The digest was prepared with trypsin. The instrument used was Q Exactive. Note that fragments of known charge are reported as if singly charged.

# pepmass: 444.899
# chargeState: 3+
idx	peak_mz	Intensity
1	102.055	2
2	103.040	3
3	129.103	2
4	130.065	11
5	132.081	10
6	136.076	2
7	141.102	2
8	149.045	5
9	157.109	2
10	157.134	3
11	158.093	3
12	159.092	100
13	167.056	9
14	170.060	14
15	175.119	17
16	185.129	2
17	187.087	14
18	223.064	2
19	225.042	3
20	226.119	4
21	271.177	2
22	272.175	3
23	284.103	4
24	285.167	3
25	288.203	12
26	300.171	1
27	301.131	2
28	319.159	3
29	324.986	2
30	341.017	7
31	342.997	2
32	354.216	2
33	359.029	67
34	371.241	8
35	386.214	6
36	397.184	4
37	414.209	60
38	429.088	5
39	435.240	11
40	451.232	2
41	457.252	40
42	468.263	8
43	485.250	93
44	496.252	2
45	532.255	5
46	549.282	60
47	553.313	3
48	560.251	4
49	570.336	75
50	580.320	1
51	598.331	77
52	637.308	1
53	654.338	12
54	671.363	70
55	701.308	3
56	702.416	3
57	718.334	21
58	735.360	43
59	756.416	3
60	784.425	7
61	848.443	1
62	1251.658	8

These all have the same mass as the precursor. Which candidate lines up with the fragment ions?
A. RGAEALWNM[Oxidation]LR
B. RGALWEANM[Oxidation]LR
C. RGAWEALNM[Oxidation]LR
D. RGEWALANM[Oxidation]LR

Option A: RGAEALWNM[Oxidation]LR. The b and y ions that match come to 10 for A, 6 for B, 6 for C and 5 for D.

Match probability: 99%
Identified fragments:
ion	m/z
immonium E	102.055
y1-18	157.109
internal AL-28	157.134
y1-17	158.093
immonium W	159.092
y1	175.119
internal AL	185.129
y2-17	271.177
internal LW-28	272.175
b3	285.167
y2	288.203
internal LW	300.171
internal WN	301.131
y3-64	371.241
a4	386.214
b4-17	397.184
b4	414.209
y3	435.240
a5	457.252
b5	485.250
y4-17	532.255
y4	549.282
a6	570.336
b6-18	580.320
b6	598.331
y5-64	671.363
y5-17	718.334
y5	735.360
y6	848.443